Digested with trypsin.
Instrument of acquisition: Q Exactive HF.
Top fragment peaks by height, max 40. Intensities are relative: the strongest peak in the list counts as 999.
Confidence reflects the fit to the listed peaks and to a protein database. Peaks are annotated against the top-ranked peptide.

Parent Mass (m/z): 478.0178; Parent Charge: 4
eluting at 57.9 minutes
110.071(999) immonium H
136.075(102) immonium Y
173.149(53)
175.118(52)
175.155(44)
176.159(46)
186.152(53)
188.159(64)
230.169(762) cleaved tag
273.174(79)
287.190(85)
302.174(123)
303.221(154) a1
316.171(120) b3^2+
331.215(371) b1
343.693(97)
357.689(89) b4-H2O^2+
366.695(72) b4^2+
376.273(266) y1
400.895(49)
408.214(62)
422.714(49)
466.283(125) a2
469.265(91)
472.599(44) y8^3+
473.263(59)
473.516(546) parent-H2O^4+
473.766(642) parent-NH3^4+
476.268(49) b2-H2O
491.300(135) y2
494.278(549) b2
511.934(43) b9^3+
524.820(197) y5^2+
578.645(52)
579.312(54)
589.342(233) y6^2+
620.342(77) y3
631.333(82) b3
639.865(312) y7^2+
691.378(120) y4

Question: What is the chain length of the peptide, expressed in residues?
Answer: 10 amino acid residues.

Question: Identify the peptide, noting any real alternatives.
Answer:
#1 (+229.16)-TYHTEK(+229.16)AEDK(+229.16) - 99%

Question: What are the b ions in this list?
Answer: b1, b2, b3, b4 and b9.

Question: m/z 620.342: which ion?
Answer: m/z 620.342 represents y3, namely the last 3 residues (EDK), charge 1+.